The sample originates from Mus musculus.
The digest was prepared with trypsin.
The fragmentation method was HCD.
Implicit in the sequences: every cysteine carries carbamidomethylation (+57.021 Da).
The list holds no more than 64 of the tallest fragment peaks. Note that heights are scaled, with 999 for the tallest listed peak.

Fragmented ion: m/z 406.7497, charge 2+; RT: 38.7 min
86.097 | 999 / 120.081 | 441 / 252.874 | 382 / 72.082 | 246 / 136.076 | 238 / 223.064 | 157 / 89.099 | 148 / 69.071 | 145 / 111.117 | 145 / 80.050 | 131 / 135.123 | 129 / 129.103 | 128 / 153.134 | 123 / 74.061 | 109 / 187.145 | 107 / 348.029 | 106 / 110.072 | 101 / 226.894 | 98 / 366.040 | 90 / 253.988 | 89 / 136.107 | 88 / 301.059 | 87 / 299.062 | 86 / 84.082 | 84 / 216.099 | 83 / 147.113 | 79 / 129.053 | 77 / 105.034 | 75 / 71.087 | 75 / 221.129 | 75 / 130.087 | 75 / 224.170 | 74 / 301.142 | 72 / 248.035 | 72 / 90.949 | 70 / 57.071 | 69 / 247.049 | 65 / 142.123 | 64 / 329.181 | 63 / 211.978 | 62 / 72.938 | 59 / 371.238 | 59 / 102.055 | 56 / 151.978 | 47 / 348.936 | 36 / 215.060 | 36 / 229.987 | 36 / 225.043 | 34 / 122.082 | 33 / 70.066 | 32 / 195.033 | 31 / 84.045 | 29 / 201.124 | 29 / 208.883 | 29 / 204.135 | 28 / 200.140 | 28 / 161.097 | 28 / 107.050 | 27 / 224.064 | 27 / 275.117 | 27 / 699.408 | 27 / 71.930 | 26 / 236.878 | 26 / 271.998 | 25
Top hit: ITNLFAK(+6.02)
Est. probability: 0.50
Other candidates: something unlisted [0.50]
Observed mass: 811.485 Da
Assigned peaks:
86.097 | 999 [Imm-L/I] / 120.081 | 441 [Imm-F] / 252.874 | 382 [unassigned] / 72.082 | 246 [unassigned] / 136.076 | 238 [unassigned] / 223.064 | 157 [unassigned] / 89.099 | 148 [unassigned] / 69.071 | 145 [unassigned] / 111.117 | 145 [unassigned] / 80.050 | 131 [unassigned] / 135.123 | 129 [y1-H2O] / 129.103 | 128 [unassigned] / 153.134 | 123 [y1] / 74.061 | 109 [Imm-T] / 187.145 | 107 [a2] / 348.029 | 106 [unassigned] / 110.072 | 101 [unassigned] / 226.894 | 98 [unassigned] / 366.040 | 90 [unassigned] / 253.988 | 89 [unassigned] / 136.107 | 88 [y1-NH3] / 301.059 | 87 [unassigned] / 299.062 | 86 [unassigned] / 84.082 | 84 [unassigned] / 216.099 | 83 [unassigned] / 147.113 | 79 [unassigned] / 129.053 | 77 [unassigned] / 105.034 | 75 [unassigned] / 71.087 | 75 [unassigned] / 221.129 | 75 [unassigned] / 130.087 | 75 [unassigned] / 224.170 | 74 [y2] / 301.142 | 72 [unassigned] / 248.035 | 72 [unassigned] / 90.949 | 70 [unassigned] / 57.071 | 69 [unassigned] / 247.049 | 65 [unassigned] / 142.123 | 64 [unassigned] / 329.181 | 63 [b3] / 211.978 | 62 [unassigned] / 72.938 | 59 [unassigned] / 371.238 | 59 [y3] / 102.055 | 56 [unassigned] / 151.978 | 47 [unassigned] / 348.936 | 36 [unassigned] / 215.060 | 36 [unassigned] / 229.987 | 36 [unassigned] / 225.043 | 34 [unassigned] / 122.082 | 33 [unassigned] / 70.066 | 32 [unassigned] / 195.033 | 31 [unassigned] / 84.045 | 29 [unassigned] / 201.124 | 29 [unassigned] / 208.883 | 29 [unassigned] / 204.135 | 28 [unassigned] / 200.140 | 28 [unassigned] / 161.097 | 28 [unassigned] / 107.050 | 27 [unassigned] / 224.064 | 27 [unassigned] / 275.117 | 27 [unassigned] / 699.408 | 27 [y6] / 71.930 | 26 [unassigned] / 236.878 | 26 [unassigned] / 271.998 | 25 [unassigned]